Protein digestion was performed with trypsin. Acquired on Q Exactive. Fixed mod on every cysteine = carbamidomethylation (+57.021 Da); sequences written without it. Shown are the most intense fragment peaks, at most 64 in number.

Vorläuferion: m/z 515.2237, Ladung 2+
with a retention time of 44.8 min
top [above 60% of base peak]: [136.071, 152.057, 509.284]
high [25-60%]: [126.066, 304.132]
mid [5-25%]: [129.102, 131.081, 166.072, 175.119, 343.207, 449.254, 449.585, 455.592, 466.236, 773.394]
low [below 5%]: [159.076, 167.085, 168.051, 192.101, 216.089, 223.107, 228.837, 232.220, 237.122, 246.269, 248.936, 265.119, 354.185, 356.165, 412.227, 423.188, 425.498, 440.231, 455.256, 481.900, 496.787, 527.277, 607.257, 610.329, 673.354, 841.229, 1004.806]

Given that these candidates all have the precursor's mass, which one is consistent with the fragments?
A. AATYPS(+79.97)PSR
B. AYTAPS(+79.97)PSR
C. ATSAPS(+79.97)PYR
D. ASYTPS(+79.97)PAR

ASYTPS(+79.97)PAR, listed as D. The counts of b and y ions that match are 1 for A, 1 for B, 1 for C and 6 for D.

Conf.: 0.99
Peak assignments:
- a2, 131.081
- b2, 159.076
- y1, 175.119
- y5++, 304.132
- y3, 343.207
- y4-H3PO4, 412.227
- b4, 423.188
- prec-H3PO4++, 466.236
- y5-H3PO4, 509.284
- y5, 607.257
- y6-H3PO4, 610.329
- y7-H3PO4, 773.394